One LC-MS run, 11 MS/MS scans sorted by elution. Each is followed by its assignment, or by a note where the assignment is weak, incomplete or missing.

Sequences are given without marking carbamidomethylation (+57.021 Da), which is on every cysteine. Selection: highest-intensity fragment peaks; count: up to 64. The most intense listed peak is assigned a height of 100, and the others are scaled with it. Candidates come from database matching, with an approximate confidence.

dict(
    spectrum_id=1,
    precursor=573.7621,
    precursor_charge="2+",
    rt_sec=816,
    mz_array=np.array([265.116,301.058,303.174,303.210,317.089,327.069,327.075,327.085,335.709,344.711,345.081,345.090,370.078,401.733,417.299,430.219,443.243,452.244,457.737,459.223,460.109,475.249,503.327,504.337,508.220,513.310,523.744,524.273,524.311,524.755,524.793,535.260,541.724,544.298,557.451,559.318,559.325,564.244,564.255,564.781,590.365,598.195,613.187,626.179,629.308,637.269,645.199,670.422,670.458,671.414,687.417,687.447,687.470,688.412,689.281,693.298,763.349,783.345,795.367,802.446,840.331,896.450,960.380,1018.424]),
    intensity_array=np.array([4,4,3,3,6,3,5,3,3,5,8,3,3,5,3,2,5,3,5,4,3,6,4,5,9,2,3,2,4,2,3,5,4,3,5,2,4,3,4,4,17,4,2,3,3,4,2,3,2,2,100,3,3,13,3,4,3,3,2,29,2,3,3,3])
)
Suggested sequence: Y[Phospho]TDPSSLRK
Confidence in the match: 98%
PTMs: phosphorylation on Y1
Precursor mass error: -1.9 ppm
Backbone bonds with an ion: 6 of 8
Observed mass: 1145.510 Da
Peak annotations:
m/z 687.417: y6
m/z 802.446: y7
m/z 590.365: y5
m/z 345.081: b2
m/z 317.089: a2
m/z 443.243: y8-H2O^2+
m/z 327.075: b2-H2O
m/z 503.327: y4
m/z 460.109: b3
m/z 303.210: y2
m/z 626.179: b5-H2O
m/z 452.244: y8^2+

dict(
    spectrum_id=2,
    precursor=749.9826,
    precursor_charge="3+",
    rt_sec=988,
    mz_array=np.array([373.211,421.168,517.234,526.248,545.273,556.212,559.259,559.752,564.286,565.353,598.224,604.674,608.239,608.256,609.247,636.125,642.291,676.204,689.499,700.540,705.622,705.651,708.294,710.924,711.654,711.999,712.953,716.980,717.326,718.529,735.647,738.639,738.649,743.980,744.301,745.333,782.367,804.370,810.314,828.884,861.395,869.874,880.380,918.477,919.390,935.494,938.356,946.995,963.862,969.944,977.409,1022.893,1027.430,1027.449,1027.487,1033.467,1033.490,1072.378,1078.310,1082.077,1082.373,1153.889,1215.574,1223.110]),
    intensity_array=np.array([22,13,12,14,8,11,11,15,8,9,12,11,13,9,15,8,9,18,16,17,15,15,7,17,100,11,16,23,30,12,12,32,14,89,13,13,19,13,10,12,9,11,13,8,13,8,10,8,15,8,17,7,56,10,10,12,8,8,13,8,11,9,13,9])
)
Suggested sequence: GHTDTEGRPPS[Phospho]PPPTST[Phospho]PEK
Confidence in the match: 25%
Other contenders: GHTDTEGRPPS[Phospho]PPPTS[Phospho]TPEK, 10%; GHTDTEGRPPS[Phospho]PPPT[Phospho]STPEK, 10%; GHTDT[Phospho]EGRPPSPPPTST[Phospho]PEK, 5%; other, 50%
Too few site-determining ions to place the modification firmly.
Observed mass: 2246.926 Da
Peak annotations (first sequence):
m/z 743.980: p-H2O^3+
m/z 1027.430: y18^2+
m/z 717.326: p-H3PO4^3+
m/z 373.211: y3
m/z 608.239: b11^2+
m/z 919.390: y16^2+
m/z 744.301: p-NH3^3+
m/z 1033.467: y9
m/z 517.234: y9^2+
m/z 559.259: b11-H3PO4^2+
m/z 938.356: b17^2+
m/z 935.494: y9-H3PO4

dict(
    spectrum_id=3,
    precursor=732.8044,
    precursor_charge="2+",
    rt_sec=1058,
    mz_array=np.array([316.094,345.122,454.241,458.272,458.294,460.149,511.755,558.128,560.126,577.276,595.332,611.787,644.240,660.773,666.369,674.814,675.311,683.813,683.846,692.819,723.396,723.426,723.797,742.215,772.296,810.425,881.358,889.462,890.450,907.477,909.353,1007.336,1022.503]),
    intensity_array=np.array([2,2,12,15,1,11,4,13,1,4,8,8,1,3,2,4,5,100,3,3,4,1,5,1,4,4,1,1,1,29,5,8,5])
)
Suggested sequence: SGS[Phospho]MDPSGAHPSVR
Confidence in the match: 98%
PTMs: phosphorylation on S3
Precursor mass error: +5.3 ppm
Backbone bonds with an ion: 9 of 13
Organism: Homo sapiens
Observed mass: 1463.594 Da
Peak annotations:
m/z 683.813: p-H3PO4^2+
m/z 907.477: y9
m/z 458.272: y4
m/z 558.128: b5
m/z 454.241: y9^2+
m/z 460.149: b5-H3PO4
m/z 611.787: y12-H3PO4^2+
m/z 1007.336: b10
m/z 595.332: y5
m/z 1022.503: y10
m/z 723.797: p-H2O^2+
m/z 909.353: b10-H3PO4
m/z 723.396: y7
m/z 577.276: y11^2+
m/z 511.755: y10^2+
m/z 810.425: y8
m/z 772.296: b9-H3PO4
m/z 660.773: y12^2+
m/z 345.122: b4-H3PO4
m/z 666.369: y6
m/z 644.240: b7-H3PO4
m/z 890.450: y9-NH3
m/z 889.462: y9-H2O
m/z 742.215: b7

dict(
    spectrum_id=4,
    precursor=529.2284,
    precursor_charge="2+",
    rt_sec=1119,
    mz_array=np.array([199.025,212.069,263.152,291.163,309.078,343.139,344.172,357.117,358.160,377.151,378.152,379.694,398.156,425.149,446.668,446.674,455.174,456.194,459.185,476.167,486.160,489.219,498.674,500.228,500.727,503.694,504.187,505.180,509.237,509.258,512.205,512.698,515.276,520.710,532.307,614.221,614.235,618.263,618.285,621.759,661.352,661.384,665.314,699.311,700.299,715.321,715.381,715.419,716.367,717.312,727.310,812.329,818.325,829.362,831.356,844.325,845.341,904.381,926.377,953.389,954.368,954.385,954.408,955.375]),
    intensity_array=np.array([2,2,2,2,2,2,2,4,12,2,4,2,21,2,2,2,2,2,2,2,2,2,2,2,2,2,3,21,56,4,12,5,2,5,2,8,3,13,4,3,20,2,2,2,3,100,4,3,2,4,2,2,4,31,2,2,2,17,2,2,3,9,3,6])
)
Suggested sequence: NNNPLY[Phospho]SR
Confidence in the match: 98%
PTMs: phosphorylation on Y6
Precursor mass error: +3.1 ppm
Backbone bonds with an ion: 4 of 7
Organism: Homo sapiens
Observed mass: 1056.442 Da
Peak annotations:
m/z 715.321: y5
m/z 829.362: y6
m/z 505.180: y3
m/z 618.263: y4
m/z 358.160: y5^2+
m/z 520.710: p-NH3^2+
m/z 343.139: b3
m/z 812.329: y6-NH3
m/z 926.377: y7-NH3
m/z 212.069: b2-NH3

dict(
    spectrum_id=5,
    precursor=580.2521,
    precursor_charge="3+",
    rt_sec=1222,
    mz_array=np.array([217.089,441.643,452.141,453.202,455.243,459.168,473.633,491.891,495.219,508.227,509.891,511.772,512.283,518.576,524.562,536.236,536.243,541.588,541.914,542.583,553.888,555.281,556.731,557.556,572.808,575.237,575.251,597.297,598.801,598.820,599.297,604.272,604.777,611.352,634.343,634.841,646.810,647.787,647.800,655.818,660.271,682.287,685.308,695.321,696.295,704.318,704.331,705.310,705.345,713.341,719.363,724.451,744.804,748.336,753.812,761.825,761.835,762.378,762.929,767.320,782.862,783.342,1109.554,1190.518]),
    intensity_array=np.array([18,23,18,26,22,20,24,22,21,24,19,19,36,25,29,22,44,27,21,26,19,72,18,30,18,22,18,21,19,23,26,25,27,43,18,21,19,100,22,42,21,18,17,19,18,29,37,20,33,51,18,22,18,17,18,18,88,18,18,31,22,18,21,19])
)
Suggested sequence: SENNSSNS[Phospho]DIVHVEK
Confidence in the match: 85%
Other contenders: SENNSS[Phospho]NSDIVHVEK, 15%
Too few site-determining ions to place the modification firmly.
PTMs: phosphorylation on S8
Precursor mass error: +7.9 ppm
Backbone bonds with an ion: 5 of 14
Organism: Homo sapiens
Observed mass: 1737.734 Da
Peak annotations (first sequence):
m/z 647.787: y11^2+
m/z 761.835: y13^2+
m/z 555.281: y10-H3PO4^2+
m/z 611.352: y5
m/z 655.818: y12-H3PO4^2+
m/z 512.283: y4
m/z 604.777: y10^2+ isotope
m/z 604.272: y10^2+
m/z 508.227: y13^3+
m/z 495.219: y8-NH3^2+
m/z 1109.554: y10-H3PO4
m/z 1190.518: y10-NH3
m/z 511.772: y9-H3PO4^2+
m/z 598.801: y11-H3PO4^2+
m/z 696.295: y12-NH3^2+

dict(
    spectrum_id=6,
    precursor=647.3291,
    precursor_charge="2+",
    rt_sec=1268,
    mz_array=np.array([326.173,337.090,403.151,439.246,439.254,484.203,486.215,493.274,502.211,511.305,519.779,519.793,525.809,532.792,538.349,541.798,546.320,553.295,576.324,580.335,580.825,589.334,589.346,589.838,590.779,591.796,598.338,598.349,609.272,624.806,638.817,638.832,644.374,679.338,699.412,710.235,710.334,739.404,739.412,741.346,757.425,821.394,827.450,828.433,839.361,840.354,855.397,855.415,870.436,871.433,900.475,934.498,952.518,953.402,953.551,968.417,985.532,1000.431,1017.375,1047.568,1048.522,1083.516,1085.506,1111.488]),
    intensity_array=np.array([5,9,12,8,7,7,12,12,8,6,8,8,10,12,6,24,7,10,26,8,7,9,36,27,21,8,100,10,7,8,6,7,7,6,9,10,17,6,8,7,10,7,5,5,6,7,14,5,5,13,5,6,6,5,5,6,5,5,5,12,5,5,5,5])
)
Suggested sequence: LPLDNKTS[Phospho]TPK
Confidence in the match: 45%
Other contenders: LPLDNKTST[Phospho]PK, 35%; LPLDNKT[Phospho]STPK, 20%
Too few site-determining ions to place the modification firmly.
Organism: Homo sapiens
Observed mass: 1292.644 Da
Peak annotations (first sequence):
m/z 598.338: p-H3PO4^2+
m/z 541.798: y10-H3PO4^2+
m/z 590.779: y10^2+
m/z 855.397: y7
m/z 493.274: y9-H3PO4^2+
m/z 553.295: b5
m/z 757.425: y7-H3PO4
m/z 439.254: b4
m/z 741.346: y6
m/z 638.817: p-NH3^2+
m/z 952.518: b9-H3PO4
m/z 1083.516: y9
m/z 953.402: y8-NH3
m/z 985.532: y9-H3PO4

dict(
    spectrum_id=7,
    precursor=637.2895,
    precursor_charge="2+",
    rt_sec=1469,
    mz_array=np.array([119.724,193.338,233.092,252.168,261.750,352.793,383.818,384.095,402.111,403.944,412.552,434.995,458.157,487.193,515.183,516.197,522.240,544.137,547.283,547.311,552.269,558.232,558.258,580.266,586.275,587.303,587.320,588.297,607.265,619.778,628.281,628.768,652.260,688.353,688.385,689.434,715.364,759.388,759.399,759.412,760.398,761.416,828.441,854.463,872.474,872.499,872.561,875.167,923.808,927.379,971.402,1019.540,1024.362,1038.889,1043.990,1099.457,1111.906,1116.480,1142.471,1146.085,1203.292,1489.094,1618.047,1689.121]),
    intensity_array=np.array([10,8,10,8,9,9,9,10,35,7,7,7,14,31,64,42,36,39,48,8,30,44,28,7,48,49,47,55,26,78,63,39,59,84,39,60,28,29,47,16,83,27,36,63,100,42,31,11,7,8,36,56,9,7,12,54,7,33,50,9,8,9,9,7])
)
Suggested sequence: GTY[Phospho]LATFHQR
Confidence in the match: 99%
PTMs: phosphorylation on Y3
Precursor mass error: -0.6 ppm
Backbone bonds with an ion: 7 of 9
Organism: Homo sapiens
Observed mass: 1272.564 Da
Peak annotations:
m/z 872.474: y7
m/z 688.353: y5
m/z 515.183: b4
m/z 854.463: y7-H2O
m/z 628.281: p-H2O^2+
m/z 588.297: p-H3PO4^2+
m/z 1099.457: b9
m/z 587.303: y4
m/z 628.768: p-NH3^2+
m/z 971.402: b8
m/z 402.111: b3
m/z 487.193: a4
m/z 759.388: y6
m/z 558.258: y8^2+
m/z 384.095: b3-H2O

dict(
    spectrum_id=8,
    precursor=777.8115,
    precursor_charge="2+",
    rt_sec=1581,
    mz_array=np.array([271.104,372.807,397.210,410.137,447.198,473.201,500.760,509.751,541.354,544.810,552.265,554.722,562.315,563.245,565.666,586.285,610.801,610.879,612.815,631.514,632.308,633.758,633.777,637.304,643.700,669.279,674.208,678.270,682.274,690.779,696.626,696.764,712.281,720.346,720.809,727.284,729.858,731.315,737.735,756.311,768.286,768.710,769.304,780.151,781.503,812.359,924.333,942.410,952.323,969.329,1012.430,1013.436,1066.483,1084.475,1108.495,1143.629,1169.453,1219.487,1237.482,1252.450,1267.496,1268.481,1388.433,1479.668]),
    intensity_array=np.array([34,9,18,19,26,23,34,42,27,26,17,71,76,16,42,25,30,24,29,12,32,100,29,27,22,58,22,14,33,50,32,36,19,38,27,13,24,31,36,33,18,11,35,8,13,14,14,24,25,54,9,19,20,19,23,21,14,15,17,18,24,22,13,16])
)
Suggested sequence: SSNPSISDDSY[Phospho]FR
Confidence in the match: 80%
Other contenders: SSNPSISDDS[Phospho]YFR, 10%; other, 10%
Too few site-determining ions to place the modification firmly.
Organism: Homo sapiens
Observed mass: 1553.608 Da
Peak annotations (first sequence):
m/z 633.758: y10^2+
m/z 969.329: y7
m/z 690.779: y11^2+
m/z 769.304: p-NH3^2+
m/z 271.104: b3-H2O
m/z 586.285: b6
m/z 473.201: b5
m/z 1169.453: y9

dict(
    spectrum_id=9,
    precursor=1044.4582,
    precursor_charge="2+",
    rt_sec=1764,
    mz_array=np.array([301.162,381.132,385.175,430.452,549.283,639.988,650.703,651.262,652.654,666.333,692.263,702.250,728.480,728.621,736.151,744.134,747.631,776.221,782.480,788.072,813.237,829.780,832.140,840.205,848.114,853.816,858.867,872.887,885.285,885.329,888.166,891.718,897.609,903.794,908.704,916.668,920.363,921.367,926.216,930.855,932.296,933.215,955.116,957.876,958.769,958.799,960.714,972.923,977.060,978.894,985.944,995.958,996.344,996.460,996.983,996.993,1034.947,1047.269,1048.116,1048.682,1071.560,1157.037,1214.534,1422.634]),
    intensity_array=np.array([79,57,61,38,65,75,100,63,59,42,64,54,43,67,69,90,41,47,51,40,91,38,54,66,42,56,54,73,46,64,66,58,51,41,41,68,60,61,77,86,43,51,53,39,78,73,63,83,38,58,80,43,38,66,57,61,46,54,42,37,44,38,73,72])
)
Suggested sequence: SGRS[Phospho]PTGNT[Phospho]PPVIDSVSEK
Confidence in the match: 25%
Other contenders: S[Phospho]GRSPTGNT[Phospho]PPVIDSVSEK, 20%; S[Phospho]GRS[Phospho]PTGNTPPVIDSVSEK, 5%; other, 50%
Too few site-determining ions to place the modification firmly.
Observed mass: 2086.902 Da
Peak annotations (first sequence):
m/z 301.162: b3
m/z 1422.634: y13
m/z 549.283: y5
m/z 921.367: b9-H3PO4 isotope
m/z 920.363: b9-H3PO4

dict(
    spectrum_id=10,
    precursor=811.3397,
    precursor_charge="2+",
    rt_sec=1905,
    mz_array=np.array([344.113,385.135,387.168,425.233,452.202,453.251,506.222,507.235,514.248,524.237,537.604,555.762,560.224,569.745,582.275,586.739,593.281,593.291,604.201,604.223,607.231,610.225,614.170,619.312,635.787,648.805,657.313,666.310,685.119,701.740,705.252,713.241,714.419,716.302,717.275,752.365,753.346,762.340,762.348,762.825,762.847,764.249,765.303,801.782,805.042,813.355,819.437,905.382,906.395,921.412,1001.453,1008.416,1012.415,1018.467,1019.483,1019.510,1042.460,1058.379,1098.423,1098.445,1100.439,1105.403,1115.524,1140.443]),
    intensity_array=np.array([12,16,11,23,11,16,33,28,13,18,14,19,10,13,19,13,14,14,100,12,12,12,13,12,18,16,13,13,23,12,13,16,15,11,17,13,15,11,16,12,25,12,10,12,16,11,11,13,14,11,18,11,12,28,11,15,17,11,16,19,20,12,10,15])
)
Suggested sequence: KQSESEDTLPS[Phospho]FSS
Confidence in the match: 45%
Other contenders: KQSESEDTLPSFS[Phospho]S, 30%; KQSESEDTLPSFSS[Phospho], 10%
Too few site-determining ions to place the modification firmly.
Organism: Homo sapiens
Observed mass: 1620.665 Da
Peak annotations (first sequence):
m/z 604.201: y5
m/z 506.222: y5-H3PO4
m/z 1018.467: b9
m/z 762.847: p-H3PO4^2+ isotope
m/z 1001.453: b9-NH3
m/z 717.275: y6
m/z 762.348: p-H3PO4^2+
m/z 666.310: b12-H3PO4^2+
m/z 905.382: b8
m/z 619.312: y6-H3PO4
m/z 1115.524: b10

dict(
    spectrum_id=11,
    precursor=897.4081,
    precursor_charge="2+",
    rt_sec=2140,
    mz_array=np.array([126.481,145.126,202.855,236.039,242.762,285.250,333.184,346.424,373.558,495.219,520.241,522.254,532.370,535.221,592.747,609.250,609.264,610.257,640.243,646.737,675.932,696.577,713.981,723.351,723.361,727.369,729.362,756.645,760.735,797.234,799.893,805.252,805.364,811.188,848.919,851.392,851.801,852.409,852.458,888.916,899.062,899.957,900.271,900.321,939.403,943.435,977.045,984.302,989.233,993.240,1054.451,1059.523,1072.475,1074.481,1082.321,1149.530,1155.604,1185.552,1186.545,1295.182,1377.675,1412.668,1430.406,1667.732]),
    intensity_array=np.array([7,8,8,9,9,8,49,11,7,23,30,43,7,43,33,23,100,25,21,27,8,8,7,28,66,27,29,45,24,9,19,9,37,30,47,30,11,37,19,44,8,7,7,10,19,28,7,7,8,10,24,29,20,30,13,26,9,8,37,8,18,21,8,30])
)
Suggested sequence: HDENILESEPIVY[Phospho]R
Confidence in the match: 90%
PTMs: phosphorylation on Y13
Precursor mass error: -0.9 ppm
Backbone bonds with an ion: 4 of 13
Organism: Homo sapiens
Observed mass: 1792.802 Da
Peak annotations:
m/z 609.264: b5
m/z 851.392: b7
m/z 943.435: y7
m/z 1054.451: y8-H2O
m/z 1412.668: y11
m/z 1072.475: y8
m/z 1185.552: y9

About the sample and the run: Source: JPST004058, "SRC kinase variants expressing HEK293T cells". The biological material was derived from Homo sapiens. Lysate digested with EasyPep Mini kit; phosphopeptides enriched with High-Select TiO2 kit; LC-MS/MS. Enzyme: trypsin.